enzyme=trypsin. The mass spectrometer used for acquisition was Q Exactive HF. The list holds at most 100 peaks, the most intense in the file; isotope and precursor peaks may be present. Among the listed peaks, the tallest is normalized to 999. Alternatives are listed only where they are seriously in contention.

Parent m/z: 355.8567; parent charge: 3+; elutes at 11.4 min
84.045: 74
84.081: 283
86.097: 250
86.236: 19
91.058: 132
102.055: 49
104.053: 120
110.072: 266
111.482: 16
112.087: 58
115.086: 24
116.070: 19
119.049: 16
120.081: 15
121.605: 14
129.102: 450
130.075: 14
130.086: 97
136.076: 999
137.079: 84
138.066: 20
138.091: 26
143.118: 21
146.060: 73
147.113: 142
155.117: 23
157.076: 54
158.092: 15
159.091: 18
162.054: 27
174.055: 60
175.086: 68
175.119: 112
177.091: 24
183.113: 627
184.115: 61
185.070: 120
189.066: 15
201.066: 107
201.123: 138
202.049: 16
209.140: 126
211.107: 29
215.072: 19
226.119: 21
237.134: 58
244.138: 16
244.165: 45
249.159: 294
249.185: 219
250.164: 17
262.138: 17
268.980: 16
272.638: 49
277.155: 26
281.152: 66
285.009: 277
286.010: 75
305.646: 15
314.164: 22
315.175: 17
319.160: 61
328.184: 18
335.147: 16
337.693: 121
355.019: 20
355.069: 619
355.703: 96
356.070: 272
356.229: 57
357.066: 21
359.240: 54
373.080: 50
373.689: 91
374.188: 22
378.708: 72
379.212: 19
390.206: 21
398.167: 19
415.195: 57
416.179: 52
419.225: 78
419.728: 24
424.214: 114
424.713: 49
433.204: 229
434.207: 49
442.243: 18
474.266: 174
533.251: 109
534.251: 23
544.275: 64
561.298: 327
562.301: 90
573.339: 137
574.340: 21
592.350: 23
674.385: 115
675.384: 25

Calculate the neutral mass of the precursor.
Computed: 1064.548 Da. Method: (m/z − 1.00728) × 3.

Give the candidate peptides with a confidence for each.
EVYIKNGDK
Estimated probability: 0.99
Alternative assignments: none

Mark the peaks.
84.045 = immonium E-H2O | 84.081 = immonium K-NH3 | 86.097 = immonium L/I | 102.055 = a1 | 129.102 = y1-H2O | 130.086 = y1-NH3 | 136.076 = immonium Y | 137.079 = immonium Y M+1 | 147.113 = y1 | 201.123 = a2 | 211.107 = b2-H2O | 262.138 = y2 | 272.638 = y5-NH3++ | 281.152 = y5++ | 319.160 = y3 | 337.693 = y6++ | 356.229 = internal IKN | 415.195 = y4-H2O | 416.179 = y4-NH3 | 419.225 = y7++ | 419.728 = y7++ M+1 | 433.204 = y4 | 434.207 = y4 M+1 | 544.275 = y5-NH3 | 561.298 = y5 | 562.301 = y5 M+1 | 674.385 = y6 | 675.384 = y6 M+1